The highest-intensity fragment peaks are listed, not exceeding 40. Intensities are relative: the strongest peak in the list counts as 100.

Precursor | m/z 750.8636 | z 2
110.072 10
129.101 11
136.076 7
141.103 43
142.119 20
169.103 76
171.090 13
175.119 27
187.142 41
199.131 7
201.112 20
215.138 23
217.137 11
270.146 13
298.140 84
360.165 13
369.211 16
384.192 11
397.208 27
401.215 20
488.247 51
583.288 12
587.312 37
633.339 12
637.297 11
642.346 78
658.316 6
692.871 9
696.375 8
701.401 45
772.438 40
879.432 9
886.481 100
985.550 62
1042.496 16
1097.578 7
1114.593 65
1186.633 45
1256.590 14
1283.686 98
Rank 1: IMDVYENLYQGR
Confidence in the match: 0.90
Modifications: none; Monoisotopic mass: 1499.7079 Da; Precursor error: +3.2 ppm; Bond coverage: 4 of 11; From protein: non-specific serine/threonine protein kinase (MAPKAPK2, F1NCY7)
Matched peaks:
110.072 10 n/a
129.101 11 n/a
136.076 7 imm Y
141.103 43 n/a
142.119 20 n/a
169.103 76 n/a
171.090 13 n/a
175.119 27 y1
187.142 41 n/a
199.131 7 n/a
201.112 20 n/a
215.138 23 n/a
217.137 11 a2
270.146 13 n/a
298.140 84 n/a
360.165 13 n/a
369.211 16 n/a
384.192 11 n/a
397.208 27 n/a
401.215 20 n/a
488.247 51 n/a
583.288 12 n/a
587.312 37 n/a
633.339 12 n/a
637.297 11 n/a
642.346 78 n/a
658.316 6 n/a
692.871 9 n/a
696.375 8 n/a
701.401 45 n/a
772.438 40 n/a
879.432 9 y7
886.481 100 n/a
985.550 62 n/a
1042.496 16 y8
1097.578 7 n/a
1114.593 65 n/a
1186.633 45 n/a
1256.590 14 y10
1283.686 98 n/a

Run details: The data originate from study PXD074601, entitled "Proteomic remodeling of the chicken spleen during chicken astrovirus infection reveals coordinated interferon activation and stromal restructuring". This sample is of Gallus gallus origin. The sample: strain: specific-pathogen-free White Leghorn; material: spleen; time: 4 days post-infection. Digestion protease: trypsin. Instrument of acquisition: Q Exactive.